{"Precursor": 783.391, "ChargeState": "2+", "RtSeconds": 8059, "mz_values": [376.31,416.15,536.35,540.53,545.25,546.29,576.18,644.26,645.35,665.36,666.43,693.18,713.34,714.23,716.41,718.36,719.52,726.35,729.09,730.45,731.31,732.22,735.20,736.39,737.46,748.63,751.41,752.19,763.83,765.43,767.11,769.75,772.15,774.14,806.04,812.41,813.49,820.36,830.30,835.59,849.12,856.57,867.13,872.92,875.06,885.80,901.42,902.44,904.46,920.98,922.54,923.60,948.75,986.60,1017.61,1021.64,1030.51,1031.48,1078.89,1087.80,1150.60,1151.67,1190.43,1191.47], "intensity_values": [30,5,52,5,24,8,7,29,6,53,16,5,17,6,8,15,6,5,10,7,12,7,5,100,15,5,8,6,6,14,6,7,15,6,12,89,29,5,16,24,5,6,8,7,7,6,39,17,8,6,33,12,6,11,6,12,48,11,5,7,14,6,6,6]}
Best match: (+42.01)-MEIEVSVAEC(+57.02)K(+229.16), 99%
Mods: acetylation on the N-terminus, carbamidomethylation on C10 and a TMT 6/10/11-plex tag on K11
Theoretical neutral mass: 1564.7680 Da
Intensity explained: 77%
Bond coverage: 8 of 10
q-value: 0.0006
Peak labels:
| m/z | ion |
|---|---|
| 376.31 | y1 |
| 416.15 | b3 |
| 536.35 | y2 |
| 545.25 | b4 |
| 546.29 | b4 isotope |
| 644.26 | b5 |
| 645.35 | b5 isotope |
| 665.36 | y3 |
| 666.43 | y3 isotope |
| 713.34 | b6-H2O |
| 714.23 | b6-H2O isotope |
| 718.36 | y4-H2O |
| 719.52 | y4-H2O isotope |
| 731.31 | b6 |
| 732.22 | b6 isotope |
| 736.39 | y4 |
| 737.46 | y4 isotope |
| 812.41 | b7-H2O |
| 813.49 | b7-H2O isotope |
| 830.30 | b7 |
| 835.59 | y5 |
| 901.42 | b8 |
| 902.44 | b8 isotope |
| 904.46 | y6-H2O |
| 922.54 | y6 |
| 923.60 | y6 isotope |
| 1021.64 | y7 |
| 1030.51 | b9 |
| 1031.48 | b9 isotope |
| 1150.60 | y8 |
| 1151.67 | y8 isotope |
| 1190.43 | b10 |

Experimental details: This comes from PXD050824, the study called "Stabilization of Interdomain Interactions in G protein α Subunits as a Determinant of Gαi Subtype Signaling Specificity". The sample was taken from Homo sapiens. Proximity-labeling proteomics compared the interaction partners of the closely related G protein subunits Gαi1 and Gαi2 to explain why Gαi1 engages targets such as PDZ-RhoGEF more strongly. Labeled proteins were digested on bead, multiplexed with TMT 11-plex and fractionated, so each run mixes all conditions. Proteins were subjected to digestion with trypsin. Recorded with CID fragmentation (instrument: Orbitrap Fusion). MS2 resolution: low (0.5 m/z tolerance).